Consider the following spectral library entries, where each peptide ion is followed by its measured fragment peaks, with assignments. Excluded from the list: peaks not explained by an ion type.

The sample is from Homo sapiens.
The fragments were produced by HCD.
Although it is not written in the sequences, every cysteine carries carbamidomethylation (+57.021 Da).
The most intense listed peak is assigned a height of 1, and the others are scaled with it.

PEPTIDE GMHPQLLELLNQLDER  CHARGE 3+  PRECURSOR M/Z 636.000
101.072  0.053 <imm. Q>, 102.056  0.099 <imm. E>
104.054  0.136 <imm. M>, 110.072  0.135 <imm. H>
175.119  0.308 <y(1)>, 199.181  0.099 <internal-LL-CO>
215.140  0.072 <internal-LE-CO>, 226.119  0.088 <internal-PQ>
227.176  0.051 <internal-LL>, 228.135  0.081 <internal-LN>
243.110  0.112 <internal-NQ>, 243.134  0.098 <internal-LE>
286.152  0.054 <y(2)-H2O>, 304.162  0.835 <y(2)>
308.118  0.048 <b(3)-H2O>, 321.665  0.055 <y(5)-H2O^2>
326.129  0.146 <b(3)>, 339.204  0.070 <internal-PQL>
389.208  0.057 <b(7)^2>, 419.189  0.324 <y(3)>
453.730  0.092 <b(8)^2>, 532.274  0.356 <y(4)>
551.241  0.131 <b(5)>, 581.331  0.080 <internal-PQLLE>
643.306  0.094 <y(5)-NH3>, 660.332  0.313 <y(5)>
664.325  0.337 <b(6)>, 749.415  0.051 <a(7)>
757.349  0.253 <y(6)-NH3>, 774.375  1.000 <y(6)>
777.410  0.235 <b(7)>, 870.432  0.135 <y(7)-NH3>
878.458  0.063 <a(8)>, 887.460  0.303 <y(7)>
906.452  0.907 <b(8)>, 991.543  0.081 <a(9)>
1000.545  0.084 <y(8)>, 1019.536  0.631 <b(9)>
1129.588  0.051 <y(9)>, 1132.620  0.111 <b(10)>
ID confidence: 0.99